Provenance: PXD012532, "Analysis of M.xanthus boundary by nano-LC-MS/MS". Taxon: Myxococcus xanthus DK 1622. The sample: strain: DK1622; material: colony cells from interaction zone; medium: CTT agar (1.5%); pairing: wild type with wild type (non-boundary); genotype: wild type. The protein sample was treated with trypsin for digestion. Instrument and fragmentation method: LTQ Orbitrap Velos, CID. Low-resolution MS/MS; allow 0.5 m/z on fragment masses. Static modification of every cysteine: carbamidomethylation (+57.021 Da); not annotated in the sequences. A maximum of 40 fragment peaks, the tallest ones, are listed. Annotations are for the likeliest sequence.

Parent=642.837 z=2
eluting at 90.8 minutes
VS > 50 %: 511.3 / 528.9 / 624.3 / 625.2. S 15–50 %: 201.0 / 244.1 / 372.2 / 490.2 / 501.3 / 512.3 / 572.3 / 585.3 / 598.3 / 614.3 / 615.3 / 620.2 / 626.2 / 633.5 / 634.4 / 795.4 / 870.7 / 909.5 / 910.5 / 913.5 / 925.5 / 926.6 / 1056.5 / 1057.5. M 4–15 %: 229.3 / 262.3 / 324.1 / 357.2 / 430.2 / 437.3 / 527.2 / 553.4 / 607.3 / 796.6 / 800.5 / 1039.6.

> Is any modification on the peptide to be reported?
No, none.

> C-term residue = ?
Lysine, i.e. K.

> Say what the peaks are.
y(2) +PK: 244.1
y(3) +K: 372.2
y(4) +E: 501.3
y(6) +FF: 795.4
y(7) +N: 909.5
y(8) +F: 1056.5
y(8)²⁺: 528.9
y(9)²⁺ +I: 585.3
b(4): 490.2
b(7) +FFE: 913.5
b(5)-NH3: 620.2
a(2): 201.0
prec-H2O²⁺: 633.5
y(6) isotope: 796.6
y(7) isotope: 910.5
y(8) isotope: 1057.5

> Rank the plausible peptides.
DIFNFFEKPK [0.99]

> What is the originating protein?
DNA-directed RNA polymerase subunit beta' (rpoC, Q1D7U2), residues 3 to 12.

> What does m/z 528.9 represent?
The ion y(8)²⁺ gives the peak at m/z 528.9; it corresponds to the last 8 residues (FNFFEKPK), charge 2+.

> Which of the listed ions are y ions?
y2, y3, y4, y6, y7, y8 and y9.